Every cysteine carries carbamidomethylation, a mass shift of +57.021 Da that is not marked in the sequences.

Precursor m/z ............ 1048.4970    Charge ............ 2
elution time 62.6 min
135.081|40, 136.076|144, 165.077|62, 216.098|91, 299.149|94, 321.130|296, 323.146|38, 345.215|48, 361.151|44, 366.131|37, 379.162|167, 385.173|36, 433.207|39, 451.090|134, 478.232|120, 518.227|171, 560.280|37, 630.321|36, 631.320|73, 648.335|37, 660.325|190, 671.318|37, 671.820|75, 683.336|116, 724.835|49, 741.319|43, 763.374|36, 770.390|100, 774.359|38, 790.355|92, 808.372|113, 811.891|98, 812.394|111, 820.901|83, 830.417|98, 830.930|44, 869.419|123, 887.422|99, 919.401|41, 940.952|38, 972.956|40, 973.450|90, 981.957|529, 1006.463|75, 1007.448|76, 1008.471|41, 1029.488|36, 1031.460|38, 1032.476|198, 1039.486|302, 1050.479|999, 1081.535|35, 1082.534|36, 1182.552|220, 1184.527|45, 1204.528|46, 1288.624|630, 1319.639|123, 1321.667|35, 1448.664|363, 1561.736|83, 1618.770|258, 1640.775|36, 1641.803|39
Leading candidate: QSYVGLCPALDETETSPTK
Est. probability: 99%
PTMs: only the fixed ones
Formula: C89H142N22O34S
Theoretical neutral mass: 2094.9780 Da
Error: +0.7 ppm
Intensity explained: 38%
Bonds covered: 8 of 18
Organism: Rattus norvegicus
Observed mass: 2094.979 Da
Matched peaks: 1288.624: y12 | 1448.664: y13 | 1039.486: p-H2O^2 | 1618.770: y15 | 518.227: b5-NH3 | 379.162: b3 | 136.076: Imm-Y | 478.232: b4 | 808.372: b7 | 887.422: b8-H2O | 790.355: b7-H2O | 216.098: b2 | 1561.736: y14 | 1007.448: y9 | 724.835: y13^2 | 345.215: y3 | 361.151: b3-H2O | 940.952: y17^2 | 648.335: b6 | 630.321: b6-H2O

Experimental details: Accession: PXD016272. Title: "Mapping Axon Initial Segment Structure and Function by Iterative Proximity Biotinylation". The analysed material came from Rattus norvegicus. Experimental condition: strain: Sprague-Dawley; material: primary hippocampal neurons; extract: streptavidin pull-down of biotinylated proteins. The proteins had been digested by trypsin. Precursors were fragmented using HCD.